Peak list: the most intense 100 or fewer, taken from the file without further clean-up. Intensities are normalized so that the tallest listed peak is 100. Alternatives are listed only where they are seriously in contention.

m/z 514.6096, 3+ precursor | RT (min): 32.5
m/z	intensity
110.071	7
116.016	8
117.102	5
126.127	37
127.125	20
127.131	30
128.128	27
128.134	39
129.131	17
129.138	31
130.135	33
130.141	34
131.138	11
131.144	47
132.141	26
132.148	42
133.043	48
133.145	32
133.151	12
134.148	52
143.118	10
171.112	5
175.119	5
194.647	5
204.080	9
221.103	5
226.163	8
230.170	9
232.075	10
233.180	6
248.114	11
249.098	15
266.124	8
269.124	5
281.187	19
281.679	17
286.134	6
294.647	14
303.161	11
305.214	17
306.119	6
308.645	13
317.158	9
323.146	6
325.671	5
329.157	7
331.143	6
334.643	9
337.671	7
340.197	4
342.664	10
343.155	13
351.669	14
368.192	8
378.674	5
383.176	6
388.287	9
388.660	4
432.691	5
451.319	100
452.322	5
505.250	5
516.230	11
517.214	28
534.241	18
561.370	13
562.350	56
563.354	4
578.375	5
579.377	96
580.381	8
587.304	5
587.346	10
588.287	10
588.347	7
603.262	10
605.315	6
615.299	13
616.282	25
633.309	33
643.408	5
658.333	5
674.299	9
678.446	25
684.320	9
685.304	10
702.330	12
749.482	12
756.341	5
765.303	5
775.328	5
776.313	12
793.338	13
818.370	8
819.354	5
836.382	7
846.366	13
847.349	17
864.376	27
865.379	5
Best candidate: QHGPNVC[Carbamidomethyl]AVQK[TMTpro] (99%)
PTMs: carbamidomethylation on C7 and a TMTpro tag on K11; Theoretical neutral mass: 1540.8105 Da; Share of listed intensity explained: 80%; Bonds covered: 8 of 10; Source protein: Transforming growth factor-beta-induced protein ig-h3 (TGFBI, Q15582)
Peak labels: imm(H) 110.071, tag reporter 126.127, tag reporter 127.125, tag reporter 127.131, tag reporter 128.128, tag reporter 128.134, tag reporter 129.131, tag reporter 129.138, tag reporter 130.135, tag reporter 130.141, tag reporter 131.138, tag reporter 131.144, tag reporter 132.141, tag reporter 132.148, imm(C(cam)) 133.043, tag reporter 133.145, tag reporter 133.151, tag reporter 134.148, internal AV-CO 143.118, internal AV 171.112, internal C[Carbamidomethyl]A-CO 204.080, y1++ 226.163, internal C[Carbamidomethyl]A 232.075, b2-H2O 248.114, b2-NH3 249.098, b2 266.124, internal GPN 269.124, y2-NH3++ 281.679, cleaved tag 305.214, b3-NH3 306.119, b6-NH3++ 308.645, b6++ 317.158, b3 323.146, internal VC[Carbamidomethyl]A 331.143, internal GPNV 368.192, b7-NH3++ 388.660, b8++ 432.691, y1 451.319, y1 13C 452.322, b5-H2O 516.230, b5-NH3 517.214, b5 534.241, y2-H2O 561.370, y2-NH3 562.350, y2-NH3 13C 563.354, y2 579.377, y2 13C 580.381, a6 605.315, b6-H2O 615.299, b6-NH3 616.282, b6 633.309, y3 678.446, y4 749.482, b7-H2O 775.328, b7-NH3 776.313, b7 793.338, a8 836.382, b8-H2O 846.366, b8-NH3 847.349, b8 864.376, b8 13C 865.379

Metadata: The biological material was derived from Homo sapiens. Proteolytic enzyme: trypsin. The mass spectrometer used was Orbitrap Exploris 480, with HCD as the fragmentation method.